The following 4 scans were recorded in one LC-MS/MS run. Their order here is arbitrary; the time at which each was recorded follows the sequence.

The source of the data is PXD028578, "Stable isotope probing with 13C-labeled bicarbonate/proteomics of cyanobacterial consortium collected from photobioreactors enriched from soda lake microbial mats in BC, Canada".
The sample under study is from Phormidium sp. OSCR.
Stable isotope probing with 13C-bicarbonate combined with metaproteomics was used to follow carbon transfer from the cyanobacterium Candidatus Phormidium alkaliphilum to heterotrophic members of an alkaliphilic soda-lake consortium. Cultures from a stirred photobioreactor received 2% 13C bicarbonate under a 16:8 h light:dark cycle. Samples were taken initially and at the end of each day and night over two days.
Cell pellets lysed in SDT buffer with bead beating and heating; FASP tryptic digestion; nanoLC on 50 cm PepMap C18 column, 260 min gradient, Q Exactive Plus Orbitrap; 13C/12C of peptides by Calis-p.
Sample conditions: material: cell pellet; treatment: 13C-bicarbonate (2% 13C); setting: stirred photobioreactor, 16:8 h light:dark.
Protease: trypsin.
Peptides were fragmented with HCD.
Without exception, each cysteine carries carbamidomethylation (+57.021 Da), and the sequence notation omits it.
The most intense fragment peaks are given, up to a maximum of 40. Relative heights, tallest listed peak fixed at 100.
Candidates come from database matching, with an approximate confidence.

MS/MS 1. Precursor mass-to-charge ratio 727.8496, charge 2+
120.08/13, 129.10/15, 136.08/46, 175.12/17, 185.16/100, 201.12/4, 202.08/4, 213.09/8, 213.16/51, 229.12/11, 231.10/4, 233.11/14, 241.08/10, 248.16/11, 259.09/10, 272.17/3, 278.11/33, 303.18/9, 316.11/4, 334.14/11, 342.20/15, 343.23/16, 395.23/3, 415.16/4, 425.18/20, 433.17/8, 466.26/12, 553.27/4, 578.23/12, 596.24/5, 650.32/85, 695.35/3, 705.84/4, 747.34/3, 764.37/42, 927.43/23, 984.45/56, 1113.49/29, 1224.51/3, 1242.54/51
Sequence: LVEEGYNPSYGAR (confident)
Ion assignments: {"y1": 175.12, "y3": 303.18, "y5": 553.27, "y6": 650.32, "y7": 764.37, "y8": 927.43, "y9": 984.45, "y10": 1113.49, "y11": 1242.54, "b2": 213.16, "b3": 342.20, "y7-NH3": 747.34, "a2": 185.16, "int(VE-CO)": 201.12, "int(VE)": 229.12, "int(EE-CO)": 231.10, "int(EE-H2O)": 241.08, "int(EE)": 259.09, "int(YN)": 278.11, "int(EEG)": 316.11, "immonium Y": 136.08}
Eluted at 84.0 min

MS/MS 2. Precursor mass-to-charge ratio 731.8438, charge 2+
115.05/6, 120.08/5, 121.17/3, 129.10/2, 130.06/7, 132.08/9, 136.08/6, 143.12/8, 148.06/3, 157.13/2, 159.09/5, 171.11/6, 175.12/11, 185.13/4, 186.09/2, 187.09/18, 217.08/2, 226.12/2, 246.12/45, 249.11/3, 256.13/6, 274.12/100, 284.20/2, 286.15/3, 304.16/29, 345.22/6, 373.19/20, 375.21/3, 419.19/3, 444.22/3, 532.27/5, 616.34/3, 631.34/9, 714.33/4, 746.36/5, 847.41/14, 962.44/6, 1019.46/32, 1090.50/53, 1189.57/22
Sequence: SWVAGDTDVLDER (confident)
Ion assignments: {"y1": 175.12, "y2": 304.16, "y3": 419.19, "y4": 532.27, "y5": 631.34, "y6": 746.36, "y7": 847.41, "y8": 962.44, "y9": 1019.46, "y10": 1090.50, "y11": 1189.57, "b2": 274.12, "b3": 373.19, "b4": 444.22, "y2-H2O": 286.15, "a2": 246.12, "int(VA-CO)": 143.12, "int(VA)": 171.11, "int(DT)": 217.08, "immonium W": 159.09}
Eluted at 130.6 min

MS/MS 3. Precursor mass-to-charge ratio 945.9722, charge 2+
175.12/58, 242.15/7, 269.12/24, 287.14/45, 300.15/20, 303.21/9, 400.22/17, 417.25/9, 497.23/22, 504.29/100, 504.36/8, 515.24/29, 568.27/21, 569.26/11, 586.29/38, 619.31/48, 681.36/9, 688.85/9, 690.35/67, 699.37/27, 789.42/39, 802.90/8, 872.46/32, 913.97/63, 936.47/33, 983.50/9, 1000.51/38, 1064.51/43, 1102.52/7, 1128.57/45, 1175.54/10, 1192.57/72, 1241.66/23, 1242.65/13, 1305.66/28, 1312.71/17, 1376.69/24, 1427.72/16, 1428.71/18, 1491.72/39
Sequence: ASQLDALQQM(ox)VADSNKR (confident)
Ion assignments: {"y1": 175.12, "y2": 303.21, "y3": 417.25, "y4": 504.29, "y5": 619.31, "y6": 690.35, "y7": 789.42, "y9": 1064.51, "y10": 1192.57, "y11": 1305.66, "y12": 1376.69, "y12++": 688.85, "y13": 1491.72, "y14++": 802.90, "b3": 287.14, "b4": 400.22, "b5": 515.24, "b6": 586.29, "b7": 699.37, "b10": 1102.52, "y8-CH4SO": 872.46, "y9-CH4SO": 1000.51, "y10-CH4SO": 1128.57, "y10-NH3": 1175.54, "y11-CH4SO": 1241.66, "y13-CH4SO": 1427.72, "b3-H2O": 269.12, "b5-H2O": 497.23, "b6-H2O": 568.27, "b7-H2O": 681.36, "prec-CH4SO++": 913.97, "int(QL)": 242.15, "int(LDA)": 300.15, "y13-CH4SO isotope": 1428.71}
Eluted at 96.4 min

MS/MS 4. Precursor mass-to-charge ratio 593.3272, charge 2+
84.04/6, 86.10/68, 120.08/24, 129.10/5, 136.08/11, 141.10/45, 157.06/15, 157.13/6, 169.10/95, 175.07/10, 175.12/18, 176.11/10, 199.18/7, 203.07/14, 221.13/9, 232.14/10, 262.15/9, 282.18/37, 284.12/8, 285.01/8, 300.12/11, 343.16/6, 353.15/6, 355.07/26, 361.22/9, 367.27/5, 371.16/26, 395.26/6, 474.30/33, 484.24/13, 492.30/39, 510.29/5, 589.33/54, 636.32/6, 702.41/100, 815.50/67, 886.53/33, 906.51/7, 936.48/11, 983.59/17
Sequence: SDPAILDLVSR (confident)
Ion assignments: {"y1": 175.12, "y2": 262.15, "y3": 361.22, "y4": 474.30, "y5": 589.33, "y6": 702.41, "y7": 815.50, "y8": 886.53, "y9": 983.59, "y9++": 492.30, "b2": 203.07, "b3": 300.12, "b4": 371.16, "b5": 484.24, "b4-H2O": 353.15, "a2": 175.07, "a4": 343.16, "int(PA-CO)": 141.10, "int(PA)": 169.10, "int(PAI)": 282.18, "int(DPA)": 284.12, "int(PAIL)": 395.26, "int(PAILD)": 510.29, "immonium L/I": 86.10}
Eluted at 156.4 min